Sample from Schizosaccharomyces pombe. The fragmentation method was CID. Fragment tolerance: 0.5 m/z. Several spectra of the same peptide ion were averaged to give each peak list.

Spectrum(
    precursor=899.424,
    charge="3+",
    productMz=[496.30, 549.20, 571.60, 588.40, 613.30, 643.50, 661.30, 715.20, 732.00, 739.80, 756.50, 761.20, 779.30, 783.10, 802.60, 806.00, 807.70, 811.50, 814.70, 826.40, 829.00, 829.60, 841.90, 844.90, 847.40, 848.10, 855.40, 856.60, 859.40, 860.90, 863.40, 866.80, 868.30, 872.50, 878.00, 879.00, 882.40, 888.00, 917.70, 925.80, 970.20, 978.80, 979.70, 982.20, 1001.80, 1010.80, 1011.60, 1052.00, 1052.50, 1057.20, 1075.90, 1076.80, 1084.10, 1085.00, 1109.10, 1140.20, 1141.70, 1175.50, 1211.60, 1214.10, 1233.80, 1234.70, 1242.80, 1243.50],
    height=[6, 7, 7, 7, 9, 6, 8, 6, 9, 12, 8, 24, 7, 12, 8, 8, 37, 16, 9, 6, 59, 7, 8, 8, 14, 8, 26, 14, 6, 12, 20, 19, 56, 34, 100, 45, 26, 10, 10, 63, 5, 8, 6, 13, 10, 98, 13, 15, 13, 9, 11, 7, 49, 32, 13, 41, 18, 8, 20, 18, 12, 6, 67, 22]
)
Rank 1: VIGM(+15.99)LM(+15.99)GIDINM(+15.99)NAGEGAAEEQEKK
Confidence: probable, 90%
PTMs: oxidation on M4, oxidation on M6 and oxidation on M12; Elemental formula: C110H186N30O42S3; Theoretical neutral mass: 2695.2503 Da; Bond coverage: 12 of 24; Protein match: Heat shock protein sti1 homolog (sti1, Q9USI5); Protein positions: 187-211; Species: Schizosaccharomyces pombe; Residues whose order the peaks leave open: M4-L5, N11-A14, G15-E20, E21-E23
Fragment annotation:
m/z 1010.80: y19++
m/z 1242.80: y23++
m/z 925.80: y17++
m/z 829.00: y23+++
m/z 868.30: y16++
m/z 1084.10: y20++
m/z 1211.60: b23++
m/z 866.80: y24+++
m/z 1214.10: y22++
m/z 811.50: y15++
m/z 847.40: b8
m/z 982.20: y18++
m/z 661.30: y5
m/z 1175.50: y11
m/z 588.40: y11++